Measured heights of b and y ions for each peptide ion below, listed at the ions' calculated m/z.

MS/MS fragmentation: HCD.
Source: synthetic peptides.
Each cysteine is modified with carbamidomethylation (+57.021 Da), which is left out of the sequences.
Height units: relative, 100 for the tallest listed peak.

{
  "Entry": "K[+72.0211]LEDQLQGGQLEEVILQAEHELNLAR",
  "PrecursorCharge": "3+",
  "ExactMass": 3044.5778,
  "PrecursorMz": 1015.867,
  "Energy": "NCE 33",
  "peak_list": [[175.1190,26,"y1"],[246.1561,8,"y2"],[314.2074,64,"b2"],[359.2401,10,"y3"],[443.2500,54,"b3"],[473.2831,13,"y4"],[558.2770,27,"b4"],[586.3671,31,"y5"],[647.3491,10,"y11^2"],[686.3356,22,"b5"],[703.8912,11,"y12^2"],[715.4097,22,"y6"],[799.4196,15,"b6"],[817.9467,6,"y14^2"],[852.4686,42,"y7"],[882.4680,11,"y15^2"],[927.4782,10,"b7"],[939.0100,12,"y16^2"],[981.5112,36,"y8"],[1052.5483,73,"y9"],[1060.0608,38,"y19^2"],[1124.0901,10,"y20^2"],[1180.6069,83,"y10"],[1282.6637,6,"b11"],[1293.6909,100,"y11"],[1302.1748,8,"y23^2"],[1366.6962,6,"y24^2"],[1406.7750,59,"y12"],[1505.8435,21,"y13"],[1540.7489,7,"b13"],[1634.8860,20,"y14"],[1763.9286,14,"y15"],[1877.0127,7,"y16"]]
}

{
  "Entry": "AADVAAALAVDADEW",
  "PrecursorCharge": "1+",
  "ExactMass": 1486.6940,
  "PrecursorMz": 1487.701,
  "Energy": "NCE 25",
  "peak_list": [[205.0972,1,"y1"],[258.1085,1,"b3"],[357.1768,7,"b4"],[428.2140,14,"b5"],[499.2511,27,"b6"],[520.2038,2,"y4"],[570.2882,56,"b7"],[635.2308,3,"y5"],[683.3723,89,"b8"],[734.2991,4,"y6"],[754.4094,100,"b9"],[805.3363,7,"y7"],[853.4778,36,"b10"],[918.4203,12,"y8"],[968.5048,13,"b11"],[989.4575,6,"y9"],[1039.5419,7,"b12"],[1060.4945,3,"y10"],[1154.5688,6,"b13"],[1283.6113,7,"b14"]]
}

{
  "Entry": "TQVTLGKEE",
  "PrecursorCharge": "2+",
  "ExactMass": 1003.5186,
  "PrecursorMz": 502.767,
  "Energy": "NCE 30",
  "peak_list": [[148.0604,5,"y1"],[230.1135,100,"b2"],[277.1030,3,"y2"],[329.1819,13,"b3"],[405.1980,7,"y3"],[430.2296,3,"b4"],[452.2427,1,"y8^2"],[462.2195,25,"y4"],[575.3035,17,"y5"],[676.3512,42,"y6"],[775.4196,52,"y7"],[857.4727,1,"b8"]]
}

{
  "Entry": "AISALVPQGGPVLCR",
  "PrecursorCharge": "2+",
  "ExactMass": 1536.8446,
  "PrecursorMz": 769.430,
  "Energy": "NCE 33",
  "peak_list": [[175.1190,2,"y1"],[185.1284,4,"b2"],[272.1605,10,"b3"],[335.1496,1,"y2"],[343.1976,17,"b4"],[443.7318,1,"y8^2"],[448.2337,1,"y3"],[456.2816,8,"b5"],[492.2582,6,"y9^2"],[541.7924,1,"y10^2"],[555.3501,2,"b6"],[644.3549,1,"y5"],[701.3763,1,"y6"],[758.3978,6,"y7"],[886.4564,2,"y8"],[983.5091,100,"y9"],[1082.5775,12,"y10"],[1195.6616,3,"y11"],[1266.6987,1,"y12"],[1353.7307,2,"y13"]]
}

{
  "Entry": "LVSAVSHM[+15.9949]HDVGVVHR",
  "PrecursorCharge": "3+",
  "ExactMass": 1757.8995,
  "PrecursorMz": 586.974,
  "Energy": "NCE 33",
  "peak_list": [[175.1190,23,"y1"],[213.1598,40,"b2"],[312.1779,8,"y2"],[411.2463,12,"y3"],[567.3362,29,"y5"],[601.7960,15,"y10^2"],[645.3120,33,"y11^2"],[666.4045,29,"y6"],[694.8463,19,"y12^2"],[730.3648,8,"y13^2"],[773.8808,100,"y14^2"],[781.4315,15,"y7"],[823.4150,7,"y15^2"],[918.4904,40,"y8"],[1065.5259,7,"y9"]]
}

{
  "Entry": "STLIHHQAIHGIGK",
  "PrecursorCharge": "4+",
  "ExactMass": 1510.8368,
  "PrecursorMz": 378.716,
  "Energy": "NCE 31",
  "peak_list": [[147.1128,27,"y1"],[189.0870,43,"b2"],[204.1343,100,"y2"],[256.1530,44,"y5^2"],[302.1711,2,"b3"],[312.6950,5,"y6^2"],[317.2183,21,"y3"],[320.8506,14,"y9^3"],[345.1901,1,"b6^2"],[348.2136,4,"y7^2"],[366.5370,77,"y10^3"],[374.2398,95,"y4"],[380.2087,2,"b10^3"],[399.2159,1,"b11^3"],[404.2316,32,"y11^3"],[409.2194,2,"b7^2"],[412.2429,5,"y8^2"],[441.9263,12,"y12^3"],[444.7379,2,"b8^2"],[475.6089,3,"y13^3"],[480.7723,90,"y9^2"],[511.2987,68,"y5"],[549.3018,51,"y10^2"],[605.8438,11,"y11^2"],[624.3828,12,"y6"],[662.3859,2,"y12^2"],[683.3729,1,"b13^2"],[689.3729,1,"b6"],[695.4199,20,"y7"],[823.4785,16,"y8"],[960.5374,16,"y9"]]
}

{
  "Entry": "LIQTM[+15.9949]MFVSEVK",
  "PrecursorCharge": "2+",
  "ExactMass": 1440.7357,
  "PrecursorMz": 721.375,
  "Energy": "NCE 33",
  "peak_list": [[147.1128,89,"y1"],[227.1754,100,"b2"],[246.1812,58,"y2"],[462.2558,84,"y4"],[561.3243,70,"y5"],[708.3926,56,"y6"],[839.4332,88,"y7"],[986.4686,26,"y8"],[1087.5162,77,"y9"],[1215.5748,38,"y10"]]
}

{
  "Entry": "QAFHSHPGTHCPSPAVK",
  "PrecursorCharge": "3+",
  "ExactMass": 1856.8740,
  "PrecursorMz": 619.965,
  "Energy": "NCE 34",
  "peak_list": [[147.1128,100,"y1"],[246.1812,32,"y2"],[414.2711,55,"y4"],[575.7873,83,"y11^2"],[598.3559,81,"y6"],[756.3622,39,"y14^2"],[1150.5674,47,"y11"]]
}

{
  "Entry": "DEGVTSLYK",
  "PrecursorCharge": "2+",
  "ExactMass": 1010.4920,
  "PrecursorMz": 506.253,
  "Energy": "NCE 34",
  "peak_list": [[147.1128,22,"y1"],[245.0768,60,"b2"],[302.0983,46,"b3"],[306.1736,1,"y5^2"],[310.1761,46,"y2"],[401.1667,2,"b4"],[423.2602,14,"y3"],[502.2144,2,"b5"],[510.2922,24,"y4"],[611.3399,63,"y5"],[710.4083,12,"y6"],[767.4298,100,"y7"]]
}

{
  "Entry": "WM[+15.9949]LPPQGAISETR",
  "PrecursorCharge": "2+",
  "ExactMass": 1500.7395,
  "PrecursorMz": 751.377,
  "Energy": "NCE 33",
  "peak_list": [[175.1190,23,"y1"],[276.1666,9,"y2"],[334.1220,44,"b2"],[447.2061,10,"b3"],[479.7513,16,"y9^2"],[492.2412,4,"y4"],[528.2776,73,"y10^2"],[605.3253,5,"y5"],[676.3624,4,"y6"],[733.3839,12,"y7"],[958.4952,37,"y9"],[1055.5480,100,"y10"],[1168.6321,29,"y11"],[1315.6675,5,"y12"]]
}

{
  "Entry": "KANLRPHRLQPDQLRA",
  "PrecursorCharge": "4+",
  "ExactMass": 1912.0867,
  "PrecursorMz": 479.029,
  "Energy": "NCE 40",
  "peak_list": [[200.1394,3,"b2"],[246.1561,1,"y2"],[350.1928,3,"y6^2"],[359.2401,3,"y3"],[427.2664,1,"b4"],[444.2495,2,"y11^3"],[470.7642,4,"y8^2"],[487.2987,18,"y4"],[533.9778,4,"y13^3"],[548.8147,2,"y9^2"],[571.9922,69,"y14^3"],[595.6712,100,"y15^3"],[602.3256,4,"y5"],[617.3442,2,"y10^2"],[665.8705,21,"y11^2"],[699.3784,15,"y6"],[827.4370,2,"y7"],[940.5211,3,"y8"]]
}

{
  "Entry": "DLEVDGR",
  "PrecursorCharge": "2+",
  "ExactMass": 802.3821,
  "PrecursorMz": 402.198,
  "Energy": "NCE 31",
  "peak_list": [[175.1190,9,"y1"],[229.1183,35,"b2"],[232.1404,97,"y2"],[347.1674,31,"y3"],[358.1609,5,"b3"],[446.2358,48,"y4"],[575.2784,100,"y5"]]
}

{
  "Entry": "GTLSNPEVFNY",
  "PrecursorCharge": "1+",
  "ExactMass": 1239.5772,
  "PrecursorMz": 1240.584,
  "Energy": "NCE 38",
  "peak_list": [[159.0764,44,"b2"],[182.0812,17,"y1"],[272.1605,22,"b3"],[296.1241,93,"y2"],[359.1925,41,"b4"],[443.1925,26,"y3"],[473.2354,100,"b5"],[542.2609,24,"y4"],[699.3308,20,"b7"],[768.3563,13,"y6"],[798.3992,7,"b8"]]
}